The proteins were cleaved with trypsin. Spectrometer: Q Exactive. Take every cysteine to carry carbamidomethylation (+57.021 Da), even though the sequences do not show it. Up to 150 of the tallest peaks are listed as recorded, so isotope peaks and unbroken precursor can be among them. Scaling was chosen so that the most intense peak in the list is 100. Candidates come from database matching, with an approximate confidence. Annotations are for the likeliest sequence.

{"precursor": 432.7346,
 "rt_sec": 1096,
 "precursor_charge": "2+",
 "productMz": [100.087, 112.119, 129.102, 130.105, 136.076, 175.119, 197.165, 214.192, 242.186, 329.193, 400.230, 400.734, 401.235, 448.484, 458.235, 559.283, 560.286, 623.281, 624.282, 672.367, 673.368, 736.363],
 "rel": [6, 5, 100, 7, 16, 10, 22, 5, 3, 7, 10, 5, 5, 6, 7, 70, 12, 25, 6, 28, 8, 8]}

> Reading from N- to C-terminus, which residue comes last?
Arginine, R.

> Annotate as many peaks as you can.
y1: 175.119
y5: 623.281
y6: 736.363
b2: 242.186
y3-CH4SO: 329.193
y4-CH4SO: 458.235
y5-CH4SO: 559.283
y6-CH4SO: 672.367
a2: 214.192
p-CH4SO++: 400.734
y5-CH4SO 13C: 560.286
y5 13C: 624.282
y6-CH4SO 13C: 673.368

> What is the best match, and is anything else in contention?
- KITEAM[+15.9949]R (secure)